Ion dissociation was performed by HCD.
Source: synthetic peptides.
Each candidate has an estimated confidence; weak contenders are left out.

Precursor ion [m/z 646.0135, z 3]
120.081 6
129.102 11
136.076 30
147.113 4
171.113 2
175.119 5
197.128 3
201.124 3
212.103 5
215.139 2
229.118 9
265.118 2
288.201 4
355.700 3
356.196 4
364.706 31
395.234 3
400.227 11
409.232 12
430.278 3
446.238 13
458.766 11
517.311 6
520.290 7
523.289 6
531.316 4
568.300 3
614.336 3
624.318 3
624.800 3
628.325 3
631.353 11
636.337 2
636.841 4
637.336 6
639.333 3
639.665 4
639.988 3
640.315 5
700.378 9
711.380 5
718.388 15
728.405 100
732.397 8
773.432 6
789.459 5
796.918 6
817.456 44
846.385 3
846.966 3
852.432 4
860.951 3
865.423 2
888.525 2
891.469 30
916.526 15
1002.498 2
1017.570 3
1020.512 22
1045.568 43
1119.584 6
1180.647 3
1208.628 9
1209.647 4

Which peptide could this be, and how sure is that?
SRYLPTVVEYPNSAALR, probability 99%

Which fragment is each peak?
136.076 [Y immonium], 175.119 [y1+], 201.124 [TV internal], 212.103 [PN internal], 229.118 [VE internal], 288.201 [y2+], 355.700 [y7-H2O++], 356.196 [y7-NH3++], 364.706 [y7++], 400.227 [b7-H2O++], 409.232 [b7++], 430.278 [y4+], 446.238 [y8++], 458.766 [b8++], 517.311 [y5+], 520.290 [b4+], 523.289 [b9++], 631.353 [y6+], 700.378 [b6-H2O+], 711.380 [y7-NH3+], 718.388 [b6+], 728.405 [y7+], 789.459 [a7+], 817.456 [b7+], 888.525 [a8+], 891.469 [y8+], 916.526 [b8+], 1002.498 [y9-H2O+], 1017.570 [a9+], 1020.512 [y9+], 1045.568 [b9+], 1119.584 [y10+], 1208.628 [b10+]

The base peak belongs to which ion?
What appears at m/z 728.405 is y7+, namely the last 7 residues (PNSAALR), charge 1+.

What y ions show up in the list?
y1, y2, y4, y5, y6, y7, y8, y9 and y10.